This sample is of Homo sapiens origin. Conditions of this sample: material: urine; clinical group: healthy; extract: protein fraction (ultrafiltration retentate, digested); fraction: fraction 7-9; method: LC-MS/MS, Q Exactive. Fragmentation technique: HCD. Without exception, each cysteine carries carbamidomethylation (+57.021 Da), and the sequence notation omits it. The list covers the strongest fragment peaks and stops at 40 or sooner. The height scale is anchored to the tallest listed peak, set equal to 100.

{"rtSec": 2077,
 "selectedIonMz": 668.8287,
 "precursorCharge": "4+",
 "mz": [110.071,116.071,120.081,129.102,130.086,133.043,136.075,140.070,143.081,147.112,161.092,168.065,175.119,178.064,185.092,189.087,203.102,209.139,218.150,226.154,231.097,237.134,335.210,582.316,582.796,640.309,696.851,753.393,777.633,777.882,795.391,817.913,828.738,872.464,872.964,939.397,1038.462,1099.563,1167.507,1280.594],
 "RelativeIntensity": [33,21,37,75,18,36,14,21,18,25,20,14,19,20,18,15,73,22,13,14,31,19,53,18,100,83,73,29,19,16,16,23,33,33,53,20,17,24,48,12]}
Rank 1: STTCARDFVEILDGGHEDAPLRGR 90%
Mods: only the fixed ones
Precursor mass error: +3.2 ppm
Matched intensity: 61%
From protein: Cubilin (CUBN, O60494)
Taxon: Homo sapiens
Order not fixed by the main ion series: S1-T2, T3-F8, G14-D18, A19-L21, R22-G23
Peaks accounted for:
582.796 y11++
640.309 y12++
203.102 internal-TT
696.851 y13++
335.210 y6++
1167.507 b10
120.081 imm F
133.043 imm C(cam)
828.738 y22+++
110.071 imm H
753.393 y14++
817.913 y15++
939.397 b8
161.092 a2
175.119 y1
130.086 y3+++
185.092 internal-TT-H2O
1038.462 b9
189.087 b2
1280.594 b11